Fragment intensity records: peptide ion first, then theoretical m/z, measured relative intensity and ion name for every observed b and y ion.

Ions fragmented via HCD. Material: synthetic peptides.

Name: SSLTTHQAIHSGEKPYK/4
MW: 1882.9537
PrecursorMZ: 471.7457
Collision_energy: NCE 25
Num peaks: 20
147.1128 2 y1
175.0713 20 b2
270.1448 6 y7 3+
404.7136 2 y7 2+
407.2289 2 y3
465.5774 5 y12 3+
473.2431 4 y8 2+
493.2513 3 b14 3+
499.2599 11 y13 3+
529.7851 1 y9 2+
532.9425 48 y14 3+
565.3036 14 y10 2+
570.6371 100 y15 3+
599.6478 34 y16 3+
629.3329 4 y11 2+
697.8624 4 y12 2+
721.3879 1 y6
748.3862 4 y13 2+
798.9101 3 y14 2+
808.4199 3 y7

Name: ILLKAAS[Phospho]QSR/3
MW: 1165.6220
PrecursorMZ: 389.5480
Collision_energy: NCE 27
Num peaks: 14
175.1190 21 y1
227.1754 68 b2
279.1076 2 y4 2+
390.2096 51 y3
414.1922 33 y7 2+
453.2464 17 b8 2+
468.3544 2 b4
470.7342 45 y8 2+
527.2762 33 y9 2+
539.3915 2 b5
557.2079 20 y4
628.2451 29 y5
699.2822 100 y6
827.3771 21 y7

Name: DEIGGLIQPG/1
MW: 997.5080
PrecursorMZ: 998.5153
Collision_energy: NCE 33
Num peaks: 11
173.0921 32 y2
245.0768 33 b2
301.1506 20 y3
358.1609 23 b3
414.2347 4 y4
415.1823 9 b4
472.2038 69 b5
585.2878 100 b6
698.3719 19 b7
826.4305 3 b8
883.4883 5 y9